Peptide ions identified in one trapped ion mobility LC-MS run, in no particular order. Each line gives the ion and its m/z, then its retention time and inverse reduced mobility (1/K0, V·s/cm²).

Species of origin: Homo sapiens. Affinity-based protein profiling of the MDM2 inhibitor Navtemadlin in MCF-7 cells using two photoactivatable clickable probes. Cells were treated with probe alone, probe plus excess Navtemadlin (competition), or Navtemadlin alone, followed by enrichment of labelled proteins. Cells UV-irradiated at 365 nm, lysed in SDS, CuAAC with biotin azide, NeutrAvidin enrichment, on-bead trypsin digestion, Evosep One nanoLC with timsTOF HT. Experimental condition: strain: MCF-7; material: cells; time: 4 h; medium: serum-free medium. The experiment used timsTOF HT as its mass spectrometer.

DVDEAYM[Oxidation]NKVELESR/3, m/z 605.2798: 7.7 min, 1/K0 0.858
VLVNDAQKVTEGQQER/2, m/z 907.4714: 6.5 min, 1/K0 1.087
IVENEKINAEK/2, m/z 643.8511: 4.0 min, 1/K0 0.921
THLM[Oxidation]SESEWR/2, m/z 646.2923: 5.5 min, 1/K0 0.906
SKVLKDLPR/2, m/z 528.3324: 5.6 min, 1/K0 0.877
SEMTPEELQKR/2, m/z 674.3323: 5.8 min, 1/K0 0.930
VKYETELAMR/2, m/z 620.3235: 7.6 min, 1/K0 0.940
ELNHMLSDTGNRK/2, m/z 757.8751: 5.1 min, 1/K0 0.993
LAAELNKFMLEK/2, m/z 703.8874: 12.3 min, 1/K0 1.017
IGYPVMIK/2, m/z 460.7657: 20.3 min, 1/K0 0.863
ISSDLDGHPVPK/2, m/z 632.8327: 5.9 min, 1/K0 0.923
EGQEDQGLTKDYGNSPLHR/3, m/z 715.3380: 7.0 min, 1/K0 0.926
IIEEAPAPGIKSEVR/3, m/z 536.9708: 7.7 min, 1/K0 0.884
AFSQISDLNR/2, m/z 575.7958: 6.7 min, 1/K0 0.860
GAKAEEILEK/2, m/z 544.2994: 5.6 min, 1/K0 0.861